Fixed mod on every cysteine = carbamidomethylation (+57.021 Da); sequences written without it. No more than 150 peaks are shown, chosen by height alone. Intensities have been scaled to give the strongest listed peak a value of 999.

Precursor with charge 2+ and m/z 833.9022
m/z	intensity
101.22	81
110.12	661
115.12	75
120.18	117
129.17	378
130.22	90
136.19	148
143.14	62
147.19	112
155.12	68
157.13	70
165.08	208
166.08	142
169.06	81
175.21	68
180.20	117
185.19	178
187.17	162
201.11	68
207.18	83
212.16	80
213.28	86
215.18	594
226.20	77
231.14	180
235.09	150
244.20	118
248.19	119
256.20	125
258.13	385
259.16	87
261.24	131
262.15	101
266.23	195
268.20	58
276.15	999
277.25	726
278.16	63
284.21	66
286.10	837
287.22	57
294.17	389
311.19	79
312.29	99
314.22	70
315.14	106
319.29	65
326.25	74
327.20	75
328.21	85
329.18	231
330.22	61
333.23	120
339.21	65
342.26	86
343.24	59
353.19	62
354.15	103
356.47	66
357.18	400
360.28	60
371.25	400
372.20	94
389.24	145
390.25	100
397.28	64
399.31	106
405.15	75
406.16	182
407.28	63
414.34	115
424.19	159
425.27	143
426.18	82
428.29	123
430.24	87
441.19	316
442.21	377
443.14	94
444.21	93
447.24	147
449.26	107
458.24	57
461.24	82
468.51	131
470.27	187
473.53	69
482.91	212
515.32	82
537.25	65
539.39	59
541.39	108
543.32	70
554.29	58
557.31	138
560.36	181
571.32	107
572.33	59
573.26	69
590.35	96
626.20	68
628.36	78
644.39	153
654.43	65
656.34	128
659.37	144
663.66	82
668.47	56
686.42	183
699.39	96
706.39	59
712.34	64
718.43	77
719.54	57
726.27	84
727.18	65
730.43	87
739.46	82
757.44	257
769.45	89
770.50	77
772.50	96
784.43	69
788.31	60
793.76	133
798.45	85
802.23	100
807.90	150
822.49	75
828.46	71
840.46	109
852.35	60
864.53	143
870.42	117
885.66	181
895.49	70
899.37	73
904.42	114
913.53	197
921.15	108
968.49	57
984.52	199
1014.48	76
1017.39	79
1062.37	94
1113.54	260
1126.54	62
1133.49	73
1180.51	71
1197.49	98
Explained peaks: 166.08: y1 +F, 294.17: y2 +Q, 441.19: y3 +M(ox), 554.29: y4 +L, 1126.54: y9, 1197.49: y10 +A, 215.18: b2 +VD, 286.10: b3 +A, 357.18: b4 +A, 470.27: b5 +L, 541.39: b6 +A, 656.34: b7 +D, 784.43: b8 +K, 913.53: b9 +E, 984.52: b10 +A, 1113.54: b11 +E, 276.15: y2-H2O, 424.19: y3-NH3, 537.25: y4-NH3, 1180.51: y10-NH3, 268.20: b3-H2O, 339.21: b4-H2O, 895.49: b9-H2O, 187.17: a2, 258.13: a3, 329.18: a4, 628.36: a7, 120.18: imm. F
Putative IDs:
1. VDAALADKEAELM(ox)QF	99%
Modifications: oxidation on M13 | Elemental formula: C72H115N17O26S | Mass error: -1.3 ppm | Matched intensity: 32% | Bonds covered: 13 of 14 | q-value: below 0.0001 | Measured neutral mass: 1665.790 Da | Stretches of unproven order: V1-D2

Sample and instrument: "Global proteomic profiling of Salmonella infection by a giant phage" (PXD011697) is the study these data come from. Source organism: Salmonella phage SPN3US. Conditions of this sample: material: cells; medium: M9CA medium with glucose. Protein cleavage by trypsin. The instrument used was Orbitrap Fusion Lumos. Fragment tolerance: 0.5 m/z.